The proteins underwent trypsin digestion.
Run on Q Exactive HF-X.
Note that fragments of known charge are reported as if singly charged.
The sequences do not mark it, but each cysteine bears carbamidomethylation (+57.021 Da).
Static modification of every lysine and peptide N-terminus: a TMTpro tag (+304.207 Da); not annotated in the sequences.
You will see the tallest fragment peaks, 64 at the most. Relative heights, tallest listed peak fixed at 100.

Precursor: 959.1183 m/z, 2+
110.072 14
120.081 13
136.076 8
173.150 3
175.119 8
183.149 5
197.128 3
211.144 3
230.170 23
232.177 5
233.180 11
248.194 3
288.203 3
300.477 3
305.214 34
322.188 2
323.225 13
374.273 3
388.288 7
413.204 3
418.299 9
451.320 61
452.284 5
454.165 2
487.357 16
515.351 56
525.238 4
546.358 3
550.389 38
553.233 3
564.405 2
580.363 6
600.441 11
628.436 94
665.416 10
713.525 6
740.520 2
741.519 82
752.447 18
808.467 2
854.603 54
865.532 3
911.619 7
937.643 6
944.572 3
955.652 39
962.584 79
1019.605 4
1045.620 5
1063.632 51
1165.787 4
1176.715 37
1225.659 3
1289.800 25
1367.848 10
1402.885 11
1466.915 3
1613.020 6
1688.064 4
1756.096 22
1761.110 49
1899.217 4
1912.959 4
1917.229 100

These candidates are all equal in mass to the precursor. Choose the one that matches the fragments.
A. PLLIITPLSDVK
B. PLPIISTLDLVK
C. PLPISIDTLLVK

Option A.

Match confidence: almost certain
Labelled peaks:
451.320 → y1 +K
550.389 → y2 +V
665.416 → y3 +D
752.447 → y4 +S
865.532 → y5 +L
962.584 → y6 +P
1063.632 → y7 +T
1176.715 → y8 +I
1289.800 → y9 +I
1402.885 → y10 +L
515.351 → b2 +PL
628.436 → b3 +L
741.519 → b4 +I
854.603 → b5 +I
955.652 → b6 +T
1165.787 → b8 +PL
1367.848 → b10 +SD
1466.915 → b11 +V
944.572 → y6-18
1045.620 → y7-18
937.643 → b6-18
374.273 → a1
487.357 → a2
600.441 → a3
713.525 → a4
1917.229 → parent
183.149 → PL-28 internal
211.144 → PL internal
413.204 → PLSD internal
305.214 → whole tag